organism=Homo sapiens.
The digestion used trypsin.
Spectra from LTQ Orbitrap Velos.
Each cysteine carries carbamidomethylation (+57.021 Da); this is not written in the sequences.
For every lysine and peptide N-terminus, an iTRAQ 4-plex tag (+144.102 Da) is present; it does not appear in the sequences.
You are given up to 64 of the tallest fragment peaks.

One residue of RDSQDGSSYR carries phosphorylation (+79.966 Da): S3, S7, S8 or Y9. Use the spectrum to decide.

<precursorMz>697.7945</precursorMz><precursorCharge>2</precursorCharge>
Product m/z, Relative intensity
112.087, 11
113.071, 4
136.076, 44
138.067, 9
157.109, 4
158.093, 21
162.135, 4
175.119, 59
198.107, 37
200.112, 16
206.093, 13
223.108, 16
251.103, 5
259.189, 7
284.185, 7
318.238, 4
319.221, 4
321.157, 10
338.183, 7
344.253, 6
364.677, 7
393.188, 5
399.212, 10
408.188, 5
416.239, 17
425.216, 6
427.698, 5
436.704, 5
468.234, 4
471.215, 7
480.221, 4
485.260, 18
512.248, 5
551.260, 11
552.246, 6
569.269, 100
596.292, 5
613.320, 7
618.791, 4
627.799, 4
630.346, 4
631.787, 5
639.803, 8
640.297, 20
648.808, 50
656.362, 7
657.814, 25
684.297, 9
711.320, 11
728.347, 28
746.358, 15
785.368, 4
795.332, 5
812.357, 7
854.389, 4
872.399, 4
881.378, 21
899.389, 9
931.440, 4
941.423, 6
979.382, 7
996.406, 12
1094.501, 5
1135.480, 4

The site is S3, that is, RDS(ph)QDGSSYR. Looking at y5 at 569.269, y6 at 684.297 and y7 at 812.357, the match is with S3, not with S7. y5 at 569.269, y6 at 684.297 and y7 at 812.357 will fit S3 but will not fit S8. Compatible with y5 at 569.269, y6 at 684.297 and y7 at 812.357: S3. Not compatible: Y9.

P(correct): 0.99
Peak identities:
ion	m/z
y1	175.119
y2	338.183
y3	425.216
y4	512.248
y5	569.269
y6	684.297
y7	812.357
b2	416.239
y1-H2O	157.109
y1-NH3	158.093
y2-NH3	321.157
y3-NH3	408.188
y5-H2O	551.260
y5-NH3	552.246
y7-NH3	795.332
y8-H3PO4	881.378
y9-H3PO4	996.406
b2-NH3	399.212
b3-H3PO4	485.260
b4-H3PO4	613.320
b5-H3PO4	728.347
b5-H3PO4++	364.677
b6-H3PO4	785.368
b6-H3PO4++	393.188
b7-H3PO4	872.399
b7-H3PO4++	436.704
b8-H3PO4++	480.221
precursor-H3PO4++	648.808
int. SY-CO	223.108
int. SY	251.103
immonium R-NH3	112.087
immonium Y	136.076